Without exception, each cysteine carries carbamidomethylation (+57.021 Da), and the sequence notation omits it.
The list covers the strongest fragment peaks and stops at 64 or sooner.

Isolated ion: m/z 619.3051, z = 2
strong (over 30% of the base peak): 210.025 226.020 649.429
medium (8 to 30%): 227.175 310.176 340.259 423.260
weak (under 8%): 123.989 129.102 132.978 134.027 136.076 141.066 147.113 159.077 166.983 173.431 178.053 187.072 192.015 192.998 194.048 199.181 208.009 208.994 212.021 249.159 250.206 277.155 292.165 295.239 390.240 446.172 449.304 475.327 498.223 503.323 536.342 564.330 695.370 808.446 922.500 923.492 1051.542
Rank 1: GEENLMDAQVK[Label:2H(4)] (prob. 90%)
Formula: C50H80[2H]4N14O20S | Calculated monoisotopic mass: 1236.5958 Da | Error: -0.1 ppm | Explained intensity: 7% | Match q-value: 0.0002 | Source protein: T-complex protein 1 subunit theta (CCT8, P50990) | Position in protein: 271-281 | Species: Homo sapiens | Precursor neutral mass: 1236.596 Da | Order not shown by the fragments: G1-E2, N4-L5, A8-Q9, V10-K11
Fragment assignments:
159.08,a2
187.07,b2
250.21,y2
449.30,y4
564.33,y5
695.37,y6
922.50,y8
1051.54,y9

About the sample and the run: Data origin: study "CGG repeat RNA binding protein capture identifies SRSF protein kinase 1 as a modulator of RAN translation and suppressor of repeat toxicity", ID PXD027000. Origin (species): Homo sapiens. The study captures proteins bound to CGG repeat RNA inside cells to find regulators of repeat-associated non-AUG (RAN) translation in FXTAS. HEK293T cells were SILAC-labelled, with light cells expressing a PP7-tagged AUG-nLuc control RNA, medium cells a CGG100 repeat RNA and heavy cells a GGGGCC70 repeat RNA. Tagged RNAs were pulled down via FLAG-tagged PP7 coat protein under basal conditions or after thapsigargin-induced stress, in two independent experiments. Experimental condition: strain: HEK293T; material: cells; extract: FLAG pull-down of PP7-tagged RNA. Enzymatic digestion was performed using trypsin. The mass spectrometer used was Orbitrap Fusion, with HCD as the fragmentation method.